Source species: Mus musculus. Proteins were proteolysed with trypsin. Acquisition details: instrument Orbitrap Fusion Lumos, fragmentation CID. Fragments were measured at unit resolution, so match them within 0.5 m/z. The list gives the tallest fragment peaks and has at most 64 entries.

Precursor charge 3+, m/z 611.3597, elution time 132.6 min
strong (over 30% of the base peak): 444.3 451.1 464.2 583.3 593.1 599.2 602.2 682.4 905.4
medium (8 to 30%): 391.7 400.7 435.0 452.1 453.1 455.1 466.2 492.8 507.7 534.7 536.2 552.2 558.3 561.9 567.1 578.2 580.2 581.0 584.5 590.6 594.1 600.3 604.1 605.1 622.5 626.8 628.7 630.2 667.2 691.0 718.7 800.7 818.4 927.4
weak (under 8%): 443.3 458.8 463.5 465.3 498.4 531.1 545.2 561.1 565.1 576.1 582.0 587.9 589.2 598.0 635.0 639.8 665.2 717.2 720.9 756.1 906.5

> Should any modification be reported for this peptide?
Yes, it is modified: a TMTpro tag on the N-terminus and a TMTpro tag on K11.

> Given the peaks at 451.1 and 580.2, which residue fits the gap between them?
The distance between the peaks is 129.1, which fits the residue mass of glutamate (E), 129.0.

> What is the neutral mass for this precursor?
Neutral mass: 1831.057 Da; formula: (m/z − 1.00728) × 3.

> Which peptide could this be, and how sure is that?
[+304.2071]-LIVSTSPYSEK[+304.2071]
Confidence: 0.99

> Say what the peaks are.
b6-H2O^2+ = 444.3; y1 = 451.1; y1 isotope = 452.1; b6^2+ = 453.1; y5^2+ = 464.2; b7-H2O^2+ = 492.8; y6^2+ = 507.7; b2 = 531.1; y7^2+ = 558.3; y2 = 580.2; y2 isotope = 581.0; b8^2+ = 583.3; y8^2+ or a3 = 602.2; b9^2+ = 626.8; y3 = 667.2; b10-H2O^2+ = 682.4; b5 = 818.4; b6 = 905.4; b6 isotope = 906.5; y5 = 927.4

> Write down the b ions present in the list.
b2, b5, b6, b8 and b9.